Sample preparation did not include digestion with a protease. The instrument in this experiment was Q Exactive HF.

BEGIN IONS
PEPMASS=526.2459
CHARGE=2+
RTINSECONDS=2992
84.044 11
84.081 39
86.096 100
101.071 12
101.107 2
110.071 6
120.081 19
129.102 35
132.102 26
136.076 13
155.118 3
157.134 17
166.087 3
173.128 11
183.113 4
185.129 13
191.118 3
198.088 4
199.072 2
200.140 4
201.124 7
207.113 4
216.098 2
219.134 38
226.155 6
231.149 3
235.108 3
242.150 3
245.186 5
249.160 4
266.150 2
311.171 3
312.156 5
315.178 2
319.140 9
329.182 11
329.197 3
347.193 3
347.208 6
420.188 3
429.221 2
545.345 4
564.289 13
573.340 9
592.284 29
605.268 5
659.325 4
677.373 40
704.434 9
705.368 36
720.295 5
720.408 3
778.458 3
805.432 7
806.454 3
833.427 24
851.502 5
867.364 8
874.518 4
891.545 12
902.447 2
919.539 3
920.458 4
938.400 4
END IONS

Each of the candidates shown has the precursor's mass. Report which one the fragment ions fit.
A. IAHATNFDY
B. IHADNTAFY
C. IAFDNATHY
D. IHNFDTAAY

C: IAFDNATHY.

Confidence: near certain, 99%
Ions assigned: {"319.14": "y2", "420.19": "y3", "605.27": "y5", "720.30": "y6", "867.36": "y7", "938.40": "y8", "185.13": "b2", "157.13": "a2", "86.10": "L/I immonium", "110.07": "H immonium", "120.08": "F immonium", "136.08": "Y immonium"}
Probably mixed in: KAFPKAYLL, 2+, precursor 525.82. Ions: y1 132.10, b2 200.14, y2 245.19, b3 347.21, y6 704.43, b7 806.45, y7 851.50, b8 919.54